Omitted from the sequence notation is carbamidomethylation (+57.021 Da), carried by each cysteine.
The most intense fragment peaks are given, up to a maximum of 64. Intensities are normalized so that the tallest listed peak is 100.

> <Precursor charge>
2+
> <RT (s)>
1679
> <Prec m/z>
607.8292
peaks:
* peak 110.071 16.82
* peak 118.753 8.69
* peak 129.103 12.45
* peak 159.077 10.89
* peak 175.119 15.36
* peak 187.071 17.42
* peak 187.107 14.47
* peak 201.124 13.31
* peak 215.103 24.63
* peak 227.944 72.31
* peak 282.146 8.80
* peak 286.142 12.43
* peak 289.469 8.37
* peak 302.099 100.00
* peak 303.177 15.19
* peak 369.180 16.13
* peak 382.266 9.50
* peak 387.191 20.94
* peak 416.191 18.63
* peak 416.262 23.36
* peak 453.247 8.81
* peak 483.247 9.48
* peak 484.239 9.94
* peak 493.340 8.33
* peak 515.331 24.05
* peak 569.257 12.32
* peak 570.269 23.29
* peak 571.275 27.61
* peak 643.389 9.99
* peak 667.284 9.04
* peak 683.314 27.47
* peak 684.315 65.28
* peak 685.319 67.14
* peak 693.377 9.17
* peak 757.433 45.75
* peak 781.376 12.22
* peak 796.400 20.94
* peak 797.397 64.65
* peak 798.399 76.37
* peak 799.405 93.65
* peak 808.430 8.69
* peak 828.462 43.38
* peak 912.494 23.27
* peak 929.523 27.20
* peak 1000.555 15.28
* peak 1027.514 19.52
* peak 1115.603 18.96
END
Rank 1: VDATANQVLAGR
P(correct): 0.99
Formula: C50H87N17O18; Mass error: +1.9 ppm; Bonds covered: 10 of 11; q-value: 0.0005; Stretches of unproven order: A10-G11
Peaks accounted for:
- 175.119: y(1)
- 303.177: y(3)
- 416.262: y(4)
- 515.331: y(5)
- 643.389: y(6)
- 757.433: y(7)
- 828.462: y(8)
- 929.523: y(9)
- 1000.555: y(10)
- 1115.603: y(11)
- 215.103: b(2)
- 286.142: b(3)
- 387.191: b(4)
- 799.405: b(8)
- 912.494: b(9)
- 369.180: b(4)-18
- 781.376: b(8)-18
- 187.107: a(2)

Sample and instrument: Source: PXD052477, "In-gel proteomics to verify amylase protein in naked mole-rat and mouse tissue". Species listed for the study: Mus musculus and Heterocephalus glaber. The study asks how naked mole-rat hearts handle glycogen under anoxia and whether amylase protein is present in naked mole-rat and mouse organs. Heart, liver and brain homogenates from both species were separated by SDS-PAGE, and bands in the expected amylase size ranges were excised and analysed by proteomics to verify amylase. Proteolysis was carried out with trypsin. Acquisition: HCD on Orbitrap Exploris 480.